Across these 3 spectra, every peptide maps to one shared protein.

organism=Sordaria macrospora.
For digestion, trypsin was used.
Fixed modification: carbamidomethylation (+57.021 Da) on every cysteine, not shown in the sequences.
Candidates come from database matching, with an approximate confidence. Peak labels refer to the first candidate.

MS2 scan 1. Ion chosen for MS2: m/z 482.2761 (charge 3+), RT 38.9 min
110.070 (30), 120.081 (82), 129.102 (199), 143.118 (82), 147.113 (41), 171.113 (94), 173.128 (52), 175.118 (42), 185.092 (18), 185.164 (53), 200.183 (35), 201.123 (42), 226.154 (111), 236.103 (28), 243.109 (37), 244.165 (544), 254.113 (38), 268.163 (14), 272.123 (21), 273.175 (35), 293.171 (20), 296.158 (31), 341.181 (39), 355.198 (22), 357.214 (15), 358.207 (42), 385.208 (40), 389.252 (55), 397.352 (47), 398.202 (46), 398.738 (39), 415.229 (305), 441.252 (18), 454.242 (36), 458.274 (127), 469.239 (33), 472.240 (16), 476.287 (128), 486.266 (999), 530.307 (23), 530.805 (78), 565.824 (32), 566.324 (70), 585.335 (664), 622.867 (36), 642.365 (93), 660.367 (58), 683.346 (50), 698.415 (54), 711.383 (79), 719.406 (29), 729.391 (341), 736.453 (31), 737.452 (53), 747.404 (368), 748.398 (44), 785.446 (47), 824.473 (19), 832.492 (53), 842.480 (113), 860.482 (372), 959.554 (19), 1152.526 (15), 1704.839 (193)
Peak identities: y1+ (147.113) | y2+ (244.165) | y3+ (358.207) | y4+ (415.229) | y5+ (486.266) | y6+ (585.335) | y6++ (293.171) | y7+ (698.415) | y8+ (785.446) | b3+ (389.252) | b4+ (476.287) | b6+ (660.367) | b7+ (747.404) | b8+ (860.482) | b9+ (959.554) | y1-H2O+ (129.102) | y2-H2O+ (226.154) | y3-NH3+ (341.181) | y4-NH3+ (398.202) | y5-NH3+ (469.239) | b4-H2O+ (458.274) | b6-H2O+ (642.365) | b7-H2O+ (729.391) | b8-H2O+ (842.480) | a7+ (719.406) | a8+ (832.492) | VA-CO internal (143.118) | VA internal (171.113) | LS-CO internal (173.128) | SP internal (185.092) | LS internal (201.123) | AGN internal (243.109) | SPS-H2O internal (254.113) | SPS internal (272.123) | LSPS internal (385.208) | imm. F (120.081)
Peptide call: KFLSPSSLVAGNPK [confident, 99%]

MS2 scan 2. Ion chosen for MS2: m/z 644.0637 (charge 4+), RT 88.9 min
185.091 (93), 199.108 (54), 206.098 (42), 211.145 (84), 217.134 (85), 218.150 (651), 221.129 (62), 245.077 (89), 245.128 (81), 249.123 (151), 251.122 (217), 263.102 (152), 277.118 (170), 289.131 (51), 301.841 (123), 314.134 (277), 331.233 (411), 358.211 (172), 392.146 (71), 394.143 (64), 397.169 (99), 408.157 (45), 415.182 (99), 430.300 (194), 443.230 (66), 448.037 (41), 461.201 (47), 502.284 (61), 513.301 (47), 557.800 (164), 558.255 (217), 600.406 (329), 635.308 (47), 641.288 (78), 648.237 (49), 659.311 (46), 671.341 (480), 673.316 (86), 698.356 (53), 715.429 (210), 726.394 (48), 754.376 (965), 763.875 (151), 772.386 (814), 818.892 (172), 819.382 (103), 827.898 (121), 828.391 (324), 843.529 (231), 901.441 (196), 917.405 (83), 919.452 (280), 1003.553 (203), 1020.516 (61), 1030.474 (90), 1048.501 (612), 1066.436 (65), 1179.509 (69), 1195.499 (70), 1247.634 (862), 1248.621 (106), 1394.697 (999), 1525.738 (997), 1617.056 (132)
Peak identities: y2+ (218.150) | y3+ (331.233) | y4+ (430.300) | y6+ (600.406) | y7+ (715.429) | y8+ (843.529) | y9+ (1003.553) | y9++ (502.284) | y11+ (1247.634) | y12+ (1394.697) | y13+ (1525.738) | y14++ (827.898) | y15++ (901.441) | y17+++ (673.316) | b2+ (211.145) | b3+ (358.211) | b6+ (671.341) | b7+ (772.386) | b8+ (919.452) | b9+ (1048.501) | y10-H2O++ (557.800) | y14-H2O++ (818.892) | y14-NH3++ (819.382) | b7-H2O+ (754.376) | b9-H2O+ (1030.474) | PT internal (199.108) | PF-CO internal (217.134) | TF-CO internal (221.129) | DE internal (245.077) | PF internal (245.128) | TF internal (249.123) | FD internal (263.102) | FE internal (277.118) | CK internal (289.131) | PTD internal (314.134) | FDE internal (392.146) | MFD internal (394.143) | FEM internal (408.157) | PTDT internal (415.182) | PFPT internal (443.230) | FPTD internal (461.201) | PFPTD internal (558.255)
Peptide call: LPFPTDTFEMFDECKDGLVLAK [probable, 90%]; PLFPTDTFEMFDECKDGLVLAK [unlikely, 5%]
The peaks leave doubt about the order of one residue pair.

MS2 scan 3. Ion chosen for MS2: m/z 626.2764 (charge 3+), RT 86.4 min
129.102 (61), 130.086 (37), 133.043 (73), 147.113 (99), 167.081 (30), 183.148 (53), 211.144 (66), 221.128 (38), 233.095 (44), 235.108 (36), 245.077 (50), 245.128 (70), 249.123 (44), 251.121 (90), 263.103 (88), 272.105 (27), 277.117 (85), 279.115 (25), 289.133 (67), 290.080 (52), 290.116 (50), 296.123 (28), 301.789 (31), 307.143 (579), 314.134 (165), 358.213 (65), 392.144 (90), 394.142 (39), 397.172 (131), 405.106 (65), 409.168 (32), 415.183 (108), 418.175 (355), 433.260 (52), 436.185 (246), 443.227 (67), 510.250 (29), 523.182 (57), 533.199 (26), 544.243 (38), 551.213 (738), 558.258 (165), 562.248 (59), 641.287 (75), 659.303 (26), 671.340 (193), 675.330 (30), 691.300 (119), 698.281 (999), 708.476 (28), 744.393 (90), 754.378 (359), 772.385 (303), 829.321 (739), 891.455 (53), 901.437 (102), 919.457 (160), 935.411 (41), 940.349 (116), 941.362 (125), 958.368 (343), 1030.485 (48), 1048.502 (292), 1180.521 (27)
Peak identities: y1+ (147.113) | y2+ (307.143) | y3+ (436.185) | y4+ (551.213) | y5+ (698.281) | y6+ (829.321) | y7+ (958.368) | b2+ (211.144) | b3+ (358.213) | b6+ (671.340) | b7+ (772.385) | b8+ (919.457) | b9+ (1048.502) | y1-H2O+ (129.102) | y1-NH3+ (130.086) | y2-H2O+ (289.133) | y2-NH3+ (290.116) | y3-H2O+ (418.175) | y4-H2O+ (533.199) | y7-H2O+ (940.349) | b7-H2O+ (754.378) | b8-H2O+ (901.437) | b9-H2O+ (1030.485) | a2+ (183.148) | a7+ (744.393) | a8+ (891.455) | TF-CO internal (221.128) | FD-CO internal (235.108) | DE internal (245.077) | PF internal (245.128) | TF internal (249.123) | MF-CO internal (251.121) | FD internal (263.103) | FE internal (277.117) | MF internal (279.115) | EC internal (290.080) | PTD-H2O internal (296.123) | PTD internal (314.134) | FDE internal (392.144) | MFD internal (394.142) | DEC internal (405.106) | PTDT internal (415.183) | PFPT internal (443.227) | EMFD internal (523.182) | PFPTD internal (558.258) | PTDTF internal (562.248) | PFPTDT internal (659.303) | imm. C(cam) (133.043)
Peptide call: LPFPTDTFEMFDECK [confident, 98%]

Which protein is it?
Fimbrin (SMACR_06170, A0A8S8ZRL9).

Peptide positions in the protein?
LPFPTDTFEMFDECK (163-177), LPFPTDTFEMFDECKDGLVLAK (163-184), KFLSPSSLVAGNPK (365-378).

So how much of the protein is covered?
36 of the 649 residues, or 6%.